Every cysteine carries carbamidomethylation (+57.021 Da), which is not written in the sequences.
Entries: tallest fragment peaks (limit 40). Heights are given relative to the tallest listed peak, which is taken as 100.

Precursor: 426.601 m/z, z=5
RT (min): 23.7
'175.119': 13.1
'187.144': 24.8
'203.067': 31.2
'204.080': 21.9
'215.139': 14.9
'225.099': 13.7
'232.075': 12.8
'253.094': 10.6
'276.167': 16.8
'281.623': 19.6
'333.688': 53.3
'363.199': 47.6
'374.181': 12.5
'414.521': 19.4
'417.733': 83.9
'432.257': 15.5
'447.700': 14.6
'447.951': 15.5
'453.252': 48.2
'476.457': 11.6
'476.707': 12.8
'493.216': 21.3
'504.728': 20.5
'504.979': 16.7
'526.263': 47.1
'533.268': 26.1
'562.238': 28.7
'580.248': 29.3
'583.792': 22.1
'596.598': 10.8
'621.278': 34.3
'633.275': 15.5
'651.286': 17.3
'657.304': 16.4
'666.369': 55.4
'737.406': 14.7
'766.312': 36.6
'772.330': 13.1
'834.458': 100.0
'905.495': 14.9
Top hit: LLDHGQSHPEDKDMYSTR [0.90]
Modifications: none
Elemental formula: C89H137N27O32S
Calculated mass: 2127.9644 Da
Bond coverage: 8 of 17
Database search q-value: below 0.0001
Stretches of unproven order: L1-D3, H4-H8, P9-K12
Interpreted peaks: 363.20 = y3 | 526.26 = y4 | 621.28 = y10^2+ | 414.52 = y10^3+ | 276.17 = y2 | 657.30 = y5 | 772.33 = y6 | 175.12 = y1 | 596.60 = y15^3+
Further peaks fit a co-eluting peptide: LTCAPAPHGSLR, 3+, precursor 427.22. Ions: 215.14 = b2 | 432.26 = y4 | 666.37 = y6 | 737.41 = y7 | 834.46 = y8 | 905.50 = y9

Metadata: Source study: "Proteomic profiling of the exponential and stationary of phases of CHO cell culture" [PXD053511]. Source species: Cricetulus griseus. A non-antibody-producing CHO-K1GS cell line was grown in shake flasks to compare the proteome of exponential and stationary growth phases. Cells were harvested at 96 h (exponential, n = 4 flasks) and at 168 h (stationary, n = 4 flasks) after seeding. Conditions of this sample: strain: CHO-K1GS (non-antibody producing); material: cell pellet; medium: CD FortiCHO with 4 mM L-glutamine; treatment: cycloheximide before harvest; dose: 100 µg/ml for 5 min; time: 96 h (exponential phase). Cleavage enzyme: trypsin. Peptides were fragmented with HCD and the spectra were recorded on Orbitrap Eclipse.